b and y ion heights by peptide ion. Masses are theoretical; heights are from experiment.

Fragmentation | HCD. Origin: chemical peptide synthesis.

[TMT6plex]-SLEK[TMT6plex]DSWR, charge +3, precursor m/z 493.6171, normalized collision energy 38
	175.119 [0.55] y1+
	317.202 [0.11] b1+
	361.198 [0.06] y2+
	430.286 [0.08] b2+
	448.230 [0.68] y3+
	458.797 [0.11] b4++
	460.761 [0.08] y5++
	516.310 [1.00] b5++
	525.282 [0.05] y6++
	559.329 [0.13] b3+
	559.827 [0.40] b6++
	563.257 [0.03] y4+
	581.825 [0.06] y7++
	652.866 [0.20] b7++

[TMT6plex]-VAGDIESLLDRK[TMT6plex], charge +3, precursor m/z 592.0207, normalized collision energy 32
	266.692 [1.00] y2++
	324.206 [0.02] y3++
	329.239 [0.19] b1+
	376.276 [0.11] y1+
	380.748 [0.02] y4++
	400.276 [0.07] b2+
	437.290 [0.02] y5++
	457.297 [0.02] b3+
	480.806 [0.70] y6++
	532.377 [0.06] y2+
	545.327 [0.02] y7++
	572.324 [0.58] b4+
	601.869 [0.90] y8++
	647.404 [0.02] y3+
	659.382 [0.03] y9++
	685.408 [0.11] b5+
	687.893 [0.13] y10++
	699.893 [0.07] b11++
	723.412 [0.46] y11++
	760.488 [0.01] y4+
	814.451 [0.24] b6+
	901.483 [0.10] b7+
	960.604 [0.01] y6+
	1014.567 [0.05] b8+
	1127.651 [0.01] b9+
	1242.678 [0.18] b10+

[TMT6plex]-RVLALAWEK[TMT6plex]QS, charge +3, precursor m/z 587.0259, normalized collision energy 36
	106.050 [0.03] y1+
	193.639 [0.07] b1++
	234.108 [0.12] y2+
	243.174 [0.03] b2++
	299.716 [0.07] b3++
	335.234 [0.33] b4++
	386.271 [0.08] b1+
	391.776 [0.63] b5++
	427.295 [1.00] b6++
	453.748 [0.07] y5++
	520.334 [0.44] b7++
	584.856 [0.71] b8++
	591.366 [0.93] y3+
	598.424 [0.06] b3+
	669.461 [0.24] b4+
	720.409 [0.78] y4+
	763.485 [0.28] b9++
	782.545 [0.35] b5+
	853.582 [0.65] b6+
	906.488 [0.44] y5+
	977.525 [0.22] y6+
	1039.661 [0.10] b7+
	1090.609 [0.03] y7+
	1168.704 [0.10] b8+

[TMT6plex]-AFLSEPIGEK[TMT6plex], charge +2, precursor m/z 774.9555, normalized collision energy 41
	301.207 [1.00] b1+
	376.276 [0.46] y1+
	448.276 [0.91] b2+
	505.318 [0.13] y2+
	561.360 [0.47] b3+
	562.340 [0.62] y3+
	648.392 [0.42] b4+
	675.424 [0.09] y4+
	772.477 [0.65] y5+
	777.434 [0.34] b5+
	874.487 [0.11] b6+
	901.519 [0.06] y6+
	987.571 [0.04] b7+
	988.551 [0.13] y7+
	1044.593 [0.02] b8+
	1101.635 [0.04] y8+
	1173.635 [0.02] b9+
	1248.704 [0.03] y9+

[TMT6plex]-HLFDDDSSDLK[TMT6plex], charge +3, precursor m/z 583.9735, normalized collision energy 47
	184.118 [0.05] b1++
	240.660 [0.03] b2++
	314.194 [0.01] b3++
	367.229 [1.00] b1+
	371.708 [0.09] b4++
	376.276 [0.50] y1+
	429.221 [0.05] b5++
	480.313 [0.37] b2+
	486.735 [0.02] b6++
	489.360 [0.25] y2+
	604.387 [0.08] y3+
	627.382 [0.03] b3+
	691.419 [0.04] y4+
	742.409 [0.04] b4+
	778.451 [0.01] y5+
	857.435 [0.02] b5+
	972.462 [0.02] b6+

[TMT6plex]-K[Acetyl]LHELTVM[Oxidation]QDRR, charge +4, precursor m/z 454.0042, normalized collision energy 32
	166.114 [1.00] y2++
	175.119 [0.16] y1+
	200.642 [0.03] b1++
	223.627 [0.02] y3++
	287.656 [0.02] y4++
	325.713 [0.94] b3++
	331.220 [0.22] y2+
	361.174 [0.02] y5++
	390.234 [0.72] b4++
	400.276 [0.34] b1+
	410.708 [0.04] y6++
	434.219 [0.12] y10+++
	446.247 [0.01] y3+
	446.776 [0.31] b5++
	461.232 [0.19] y7++
	497.300 [0.23] b6++
	513.360 [0.32] b2+
	517.774 [0.27] y8++
	546.834 [0.03] b7++
	546.966 [0.02] b11+++
	574.306 [0.01] y4+
	582.296 [0.27] y9++
	620.352 [0.02] b8++
	650.419 [0.06] b3+
	650.825 [0.03] y10++
	707.367 [0.02] y11++
	741.895 [0.06] b10++
	779.461 [0.02] b4+
	892.545 [0.02] b5+

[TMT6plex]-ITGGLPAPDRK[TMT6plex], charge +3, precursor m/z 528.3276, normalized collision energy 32
	266.692 [0.83] y2++
	343.254 [0.28] b1+
	372.732 [0.15] y4++
	376.276 [0.15] y1+
	444.302 [0.08] b2+
	456.777 [0.18] y6++
	501.323 [0.08] b3+
	513.319 [0.06] y7++
	541.830 [0.04] y8++
	558.345 [0.34] b4+
	570.340 [0.18] y9++
	604.353 [0.13] b10++
	620.864 [0.94] y10++
	671.429 [1.00] b5+
	744.457 [0.08] y4+
	839.519 [0.30] b7+
	912.546 [0.14] y6+
	1051.599 [0.32] b9+
	1240.721 [0.03] y10+